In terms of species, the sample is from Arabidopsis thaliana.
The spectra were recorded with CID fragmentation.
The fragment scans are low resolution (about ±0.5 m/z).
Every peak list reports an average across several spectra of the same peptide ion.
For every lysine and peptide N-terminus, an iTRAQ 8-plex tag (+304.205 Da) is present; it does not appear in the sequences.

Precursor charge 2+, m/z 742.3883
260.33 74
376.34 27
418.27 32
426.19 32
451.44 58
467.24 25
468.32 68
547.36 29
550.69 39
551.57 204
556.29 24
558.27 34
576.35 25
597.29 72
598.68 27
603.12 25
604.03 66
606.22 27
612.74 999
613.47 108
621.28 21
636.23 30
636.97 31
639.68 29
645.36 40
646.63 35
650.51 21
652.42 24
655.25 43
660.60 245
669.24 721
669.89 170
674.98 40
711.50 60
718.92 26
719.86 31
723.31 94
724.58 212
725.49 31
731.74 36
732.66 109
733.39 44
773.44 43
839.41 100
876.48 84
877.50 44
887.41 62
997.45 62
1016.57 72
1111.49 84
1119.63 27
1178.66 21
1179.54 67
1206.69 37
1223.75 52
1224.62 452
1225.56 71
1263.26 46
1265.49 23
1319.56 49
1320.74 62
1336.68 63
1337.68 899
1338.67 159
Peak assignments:
mz,ion
645.36,y6
773.44,y7
887.41,y8
1016.57,y9
468.32,b1
597.29,b2
839.41,b4
997.45,b6
1111.49,b7
1224.62,b8
1337.68,b9
1206.69,b8-H2O
1320.74,b9-NH3
733.39,precursor-H2O 2+
1225.56,b8 13C
1338.67,b9 13C
Match: YENQGTNLLQ
Assignment confidence: near certain, 99%
PTMs: only the fixed ones
Elemental formula: C57[13C]7H102N17[15N]O22
Calculated monoisotopic mass: 1482.7621 Da
Matched intensity: 35%
Bonds covered: 8 of 9
Protein match: Glutathione S-transferase F2 (GSTF2, P46422)
Position in protein: 79-88
Taxon: Arabidopsis thaliana